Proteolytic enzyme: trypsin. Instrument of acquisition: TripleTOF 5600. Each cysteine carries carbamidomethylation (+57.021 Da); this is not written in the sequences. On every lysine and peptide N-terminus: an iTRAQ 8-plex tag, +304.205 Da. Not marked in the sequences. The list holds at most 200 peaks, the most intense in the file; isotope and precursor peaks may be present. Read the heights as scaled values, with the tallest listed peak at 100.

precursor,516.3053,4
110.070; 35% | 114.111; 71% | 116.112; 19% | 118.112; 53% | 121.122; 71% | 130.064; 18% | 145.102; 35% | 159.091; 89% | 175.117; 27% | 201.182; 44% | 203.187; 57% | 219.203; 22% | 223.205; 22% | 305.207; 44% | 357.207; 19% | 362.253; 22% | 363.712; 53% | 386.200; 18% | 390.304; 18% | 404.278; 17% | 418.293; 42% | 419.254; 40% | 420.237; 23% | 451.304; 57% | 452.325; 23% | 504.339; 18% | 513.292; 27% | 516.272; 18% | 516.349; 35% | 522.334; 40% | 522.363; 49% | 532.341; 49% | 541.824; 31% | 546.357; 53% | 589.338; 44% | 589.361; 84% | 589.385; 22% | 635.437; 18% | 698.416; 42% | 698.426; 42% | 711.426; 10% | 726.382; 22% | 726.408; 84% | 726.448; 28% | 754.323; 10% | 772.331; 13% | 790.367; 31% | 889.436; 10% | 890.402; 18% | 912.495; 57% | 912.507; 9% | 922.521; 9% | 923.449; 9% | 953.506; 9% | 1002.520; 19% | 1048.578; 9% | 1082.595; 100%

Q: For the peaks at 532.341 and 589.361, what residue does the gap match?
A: The gap equals 57.020 and corresponds to glycine (G), which has a residue mass of 57.021.

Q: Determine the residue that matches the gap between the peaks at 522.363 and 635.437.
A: Between the peaks lies a gap of 113.074, matching leucine or isoleucine (L/I), for which the residue mass is 113.084.

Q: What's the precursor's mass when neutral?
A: Using (m/z − 1.00728) × 4, the mass is 2061.192 Da.

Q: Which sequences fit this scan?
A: NLGHWLGMITLAK [99%]

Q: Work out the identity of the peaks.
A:
* 110.070 = H immonium
* 114.111 = tag reporter
* 116.112 = tag reporter
* 118.112 = tag reporter
* 121.122 = tag reporter
* 159.091 = W immonium
* 363.712 = b4++
* 419.254 = b1+
* 504.339 = a2+
* 513.292 = b6++
* 522.363 = y2+
* 532.341 = b2+
* 589.361 = b3+
* 635.437 = y3+
* 698.426 = a4+
* 726.408 = b4+
* 912.495 = b5+
* 1082.595 = b7+

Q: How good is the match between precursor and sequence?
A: Computed m/z 516.3077, giving -4.7 ppm error.

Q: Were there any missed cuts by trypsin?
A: No missed cleavages.